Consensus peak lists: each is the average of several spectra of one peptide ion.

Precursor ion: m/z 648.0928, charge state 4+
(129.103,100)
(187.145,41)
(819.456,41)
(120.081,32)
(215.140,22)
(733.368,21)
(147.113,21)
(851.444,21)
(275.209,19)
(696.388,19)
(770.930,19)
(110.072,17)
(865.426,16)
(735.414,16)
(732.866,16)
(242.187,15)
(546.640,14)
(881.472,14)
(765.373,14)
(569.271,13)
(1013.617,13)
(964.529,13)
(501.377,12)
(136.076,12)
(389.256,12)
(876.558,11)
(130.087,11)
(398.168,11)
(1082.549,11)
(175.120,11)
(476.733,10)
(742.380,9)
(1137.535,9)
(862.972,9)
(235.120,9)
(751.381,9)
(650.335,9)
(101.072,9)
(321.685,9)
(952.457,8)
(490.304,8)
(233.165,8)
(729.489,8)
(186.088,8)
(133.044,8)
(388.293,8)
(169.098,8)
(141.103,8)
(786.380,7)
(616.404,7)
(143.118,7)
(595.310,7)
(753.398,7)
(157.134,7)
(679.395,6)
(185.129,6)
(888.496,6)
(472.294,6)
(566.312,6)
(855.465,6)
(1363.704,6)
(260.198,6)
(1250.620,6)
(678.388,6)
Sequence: KLFTC[Carbamidomethyl]TNSPANDVQHFIDILKK
Confidence: confident
Elemental formula: C116H185N31O34S
Intensity explained: 61%
Order taken from the database: K1-L2, D12-Q14
Fragment assignments:
147.113: y1
275.209: y2
388.293: y3
501.377: y4
616.404: y5
729.489: y6
876.558: y7
1013.617: y8
678.388: y11++
735.414: y12++
770.930: y13++
819.456: y14++
546.640: y14+++
862.972: y15++
242.187: b2
389.256: b3
490.304: b4
650.335: b5
751.381: b6
865.426: b7
952.457: b8
476.733: b8++
129.103: y1-H2O
130.087: y1-NH3
472.294: b4-H2O
733.368: b6-H2O
141.103: int. PA-CO
169.098: int. PA
186.088: int. AN
398.168: int. PAND
101.072: imm(Q)
110.072: imm(H)
120.081: imm(F)
133.044: imm(C(cam))

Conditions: Species of origin: Escherichia coli. Which fragmentation method? HCD.